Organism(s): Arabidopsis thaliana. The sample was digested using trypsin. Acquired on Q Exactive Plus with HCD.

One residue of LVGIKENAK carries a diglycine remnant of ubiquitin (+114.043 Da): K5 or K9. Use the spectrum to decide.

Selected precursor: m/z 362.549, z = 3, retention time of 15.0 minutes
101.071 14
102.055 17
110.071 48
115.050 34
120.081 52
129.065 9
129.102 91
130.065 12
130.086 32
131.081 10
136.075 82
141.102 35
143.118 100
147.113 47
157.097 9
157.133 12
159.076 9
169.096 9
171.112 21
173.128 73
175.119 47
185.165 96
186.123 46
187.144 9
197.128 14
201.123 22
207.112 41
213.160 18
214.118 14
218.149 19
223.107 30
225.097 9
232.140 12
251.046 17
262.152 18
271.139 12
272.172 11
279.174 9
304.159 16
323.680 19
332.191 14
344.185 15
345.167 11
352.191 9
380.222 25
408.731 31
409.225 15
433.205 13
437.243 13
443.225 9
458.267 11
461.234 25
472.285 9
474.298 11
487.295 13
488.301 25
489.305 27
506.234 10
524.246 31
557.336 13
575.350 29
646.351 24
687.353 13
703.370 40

The site is K5, that is, LVGIK(gg)ENAK. A modification at K5 accounts for y(1) at 147.113, y(2) at 218.149 and y(4) at 461.234, whereas one at K9 does not.

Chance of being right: 0.99
Ions assigned: [(102.055, "imm. E"), (129.102, "y(1)-H2O"), (130.086, "y(1)-NH3"), (147.113, "y(1)"), (185.165, "a(2)"), (201.123, "y(2)-NH3"), (213.160, "b(2)"), (218.149, "y(2)"), (332.191, "y(3)"), (352.191, "y(5)++"), (408.731, "y(6)++"), (437.243, "y(7)++"), (443.225, "y(4)-H2O"), (461.234, "y(4)"), (703.370, "y(5)")]